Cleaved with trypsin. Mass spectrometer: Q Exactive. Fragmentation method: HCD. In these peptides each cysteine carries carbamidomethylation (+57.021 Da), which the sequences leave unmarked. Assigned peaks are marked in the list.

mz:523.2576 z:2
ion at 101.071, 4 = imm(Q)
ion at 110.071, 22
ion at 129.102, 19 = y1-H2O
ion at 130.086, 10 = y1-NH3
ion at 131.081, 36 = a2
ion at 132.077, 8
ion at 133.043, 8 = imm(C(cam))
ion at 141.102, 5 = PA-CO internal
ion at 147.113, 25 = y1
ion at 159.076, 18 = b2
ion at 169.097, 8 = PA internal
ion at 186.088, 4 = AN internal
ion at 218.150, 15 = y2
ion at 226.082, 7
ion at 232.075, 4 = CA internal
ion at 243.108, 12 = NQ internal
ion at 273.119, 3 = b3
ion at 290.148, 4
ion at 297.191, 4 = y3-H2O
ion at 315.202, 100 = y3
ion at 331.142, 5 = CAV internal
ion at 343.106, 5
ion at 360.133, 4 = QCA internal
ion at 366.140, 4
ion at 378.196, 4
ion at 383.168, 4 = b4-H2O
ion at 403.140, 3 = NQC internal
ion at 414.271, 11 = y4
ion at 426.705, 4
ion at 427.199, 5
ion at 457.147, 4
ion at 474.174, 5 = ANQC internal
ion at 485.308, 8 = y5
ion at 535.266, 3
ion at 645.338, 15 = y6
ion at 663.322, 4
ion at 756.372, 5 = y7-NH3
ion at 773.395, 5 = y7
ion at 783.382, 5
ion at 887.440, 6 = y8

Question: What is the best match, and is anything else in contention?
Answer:
- SANQCAVPAK - 99%

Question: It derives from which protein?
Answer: Trefoil factor 3 (TFF3, Q07654, Homo sapiens), residues 28 to 37.

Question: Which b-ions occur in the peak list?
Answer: b2 and b3.